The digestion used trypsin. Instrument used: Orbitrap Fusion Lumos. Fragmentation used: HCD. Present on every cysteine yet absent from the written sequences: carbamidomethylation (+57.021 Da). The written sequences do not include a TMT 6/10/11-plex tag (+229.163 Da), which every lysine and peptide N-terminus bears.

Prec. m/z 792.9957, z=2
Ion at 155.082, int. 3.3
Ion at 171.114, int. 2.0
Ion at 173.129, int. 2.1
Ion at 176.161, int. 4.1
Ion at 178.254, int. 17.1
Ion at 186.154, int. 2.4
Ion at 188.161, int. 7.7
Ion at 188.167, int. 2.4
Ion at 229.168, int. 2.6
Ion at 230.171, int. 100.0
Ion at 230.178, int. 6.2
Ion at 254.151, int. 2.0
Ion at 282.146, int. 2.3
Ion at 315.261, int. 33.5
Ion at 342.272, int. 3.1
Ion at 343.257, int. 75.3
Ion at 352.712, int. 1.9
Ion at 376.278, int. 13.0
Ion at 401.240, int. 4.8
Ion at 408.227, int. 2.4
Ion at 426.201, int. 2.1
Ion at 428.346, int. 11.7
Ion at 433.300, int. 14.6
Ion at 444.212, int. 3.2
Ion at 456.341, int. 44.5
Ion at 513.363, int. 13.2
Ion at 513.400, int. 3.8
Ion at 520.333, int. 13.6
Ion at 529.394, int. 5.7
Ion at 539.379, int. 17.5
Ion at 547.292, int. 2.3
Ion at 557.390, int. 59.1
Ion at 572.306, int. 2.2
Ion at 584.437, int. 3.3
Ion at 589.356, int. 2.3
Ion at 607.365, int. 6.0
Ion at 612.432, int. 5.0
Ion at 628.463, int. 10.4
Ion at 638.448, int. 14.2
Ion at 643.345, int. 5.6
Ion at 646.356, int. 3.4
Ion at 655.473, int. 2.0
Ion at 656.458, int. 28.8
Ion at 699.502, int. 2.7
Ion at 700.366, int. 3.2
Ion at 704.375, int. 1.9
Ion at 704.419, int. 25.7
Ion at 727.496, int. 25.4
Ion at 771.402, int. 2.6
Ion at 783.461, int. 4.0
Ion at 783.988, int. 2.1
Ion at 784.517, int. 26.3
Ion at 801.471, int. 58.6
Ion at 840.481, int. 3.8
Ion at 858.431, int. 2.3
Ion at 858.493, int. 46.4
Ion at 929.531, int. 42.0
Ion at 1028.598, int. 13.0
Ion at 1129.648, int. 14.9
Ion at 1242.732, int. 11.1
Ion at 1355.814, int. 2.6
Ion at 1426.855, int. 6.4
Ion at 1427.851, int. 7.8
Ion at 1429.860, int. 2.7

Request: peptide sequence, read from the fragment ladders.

For precursor m/z 792.9957 and charge 2+: neutral mass 1583.977 Da.

y ladder (C-terminus first), start = water + proton (19.018):
y1 376.278: +357.260 = K(+229.16)
y2 433.300: +57.022 = G
y3 520.333: +87.033 = S
y4 607.365: +87.032 = S
y5 704.419: +97.054 = P
y6 801.471: +97.052 = P
y7 858.493: +57.022 = G
y8 929.531: +71.038 = A
y9 1028.598: +99.067 = V
y10 1129.648: +101.050 = T
y11 1242.732: +113.084 = L/I
Remainder from the last y ion to MH+: 342.25 = L/I with the terminal +229.16

b-ion ladder, read starting at the N-terminus, from a single proton (1.007):
b1 343.257: +342.250 = L/I with the terminal +229.16
b2 456.341: +113.084 = L/I
b3 557.390: +101.049 = T
b4 656.458: +99.068 = V
b5 727.496: +71.038 = A
b6 784.517: +57.021 = G

Assigned peptide LITVAGPPSSGK, theoretical mass 1583.965 Da. Note that the steps do not separate L from I.

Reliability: secure
Fragment annotation: 155.082 = internal-GP, 171.114 = internal-VA, 230.171 = cleaved tag, 282.146 = internal-PPS, 315.261 = a1, 343.257 = b1, 376.278 = y1, 401.240 = y6(2+), 426.201 = internal-PPSSG, 428.346 = a2, 433.300 = y2, 456.341 = b2, 520.333 = y3, 529.394 = a3, 539.379 = b3-H2O, 557.390 = b3, 589.356 = y4-H2O, 607.365 = y4, 628.463 = a4, 638.448 = b4-H2O, 656.458 = b4, 699.502 = a5, 704.419 = y5, 727.496 = b5, 783.461 = y6-H2O, 783.988 = p-H2O(2+), 784.517 = b6, 801.471 = y6, 840.481 = y7-H2O, 858.493 = y7, 929.531 = y8, 1028.598 = y9, 1129.648 = y10, 1242.732 = y11